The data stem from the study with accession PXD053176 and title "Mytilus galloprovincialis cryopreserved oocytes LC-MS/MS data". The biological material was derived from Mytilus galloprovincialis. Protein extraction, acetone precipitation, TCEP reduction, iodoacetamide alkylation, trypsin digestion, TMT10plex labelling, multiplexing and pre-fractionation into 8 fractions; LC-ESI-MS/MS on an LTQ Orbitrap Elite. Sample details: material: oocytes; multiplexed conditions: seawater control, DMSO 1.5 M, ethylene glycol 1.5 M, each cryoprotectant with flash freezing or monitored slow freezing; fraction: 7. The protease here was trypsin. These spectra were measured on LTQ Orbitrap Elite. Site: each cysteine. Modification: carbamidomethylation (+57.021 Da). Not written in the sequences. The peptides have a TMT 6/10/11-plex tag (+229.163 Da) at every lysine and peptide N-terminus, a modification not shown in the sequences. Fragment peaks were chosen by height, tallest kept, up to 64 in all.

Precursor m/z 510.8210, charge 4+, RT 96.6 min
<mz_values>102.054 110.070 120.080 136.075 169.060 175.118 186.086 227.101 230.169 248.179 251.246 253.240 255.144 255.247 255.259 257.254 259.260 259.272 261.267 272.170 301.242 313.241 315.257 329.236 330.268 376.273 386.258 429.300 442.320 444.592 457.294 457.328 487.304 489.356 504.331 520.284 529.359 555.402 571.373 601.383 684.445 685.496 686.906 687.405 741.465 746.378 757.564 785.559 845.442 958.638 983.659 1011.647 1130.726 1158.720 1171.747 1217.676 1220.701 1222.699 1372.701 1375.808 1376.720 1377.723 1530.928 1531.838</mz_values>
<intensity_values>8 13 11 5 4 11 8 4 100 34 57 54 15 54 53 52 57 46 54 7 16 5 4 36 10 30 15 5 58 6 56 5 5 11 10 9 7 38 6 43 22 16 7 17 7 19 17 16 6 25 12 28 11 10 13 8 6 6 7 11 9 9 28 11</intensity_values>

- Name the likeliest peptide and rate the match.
  1. VILEGQNVKPQK: almost certain, 99%

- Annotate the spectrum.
  intact tag 230.169; b2 442.320; y3 601.383; b3 555.402; b1 329.236; y1 376.273; y4 958.638; b4 684.445; a1 301.242; y6 1171.747; y2 504.331; imm. E 102.054; b5 741.465; y5 2+ 529.359; int. NVK 571.373; y2-NH3 487.304
Probable co-eluting peptide: VKVPEFTPR, 3+, precursor 510.98. Ions: y1 175.118; y2 272.170; y4 520.284; y6 746.378; b3 785.559; y7 845.442; b5 1011.647; b6 1158.720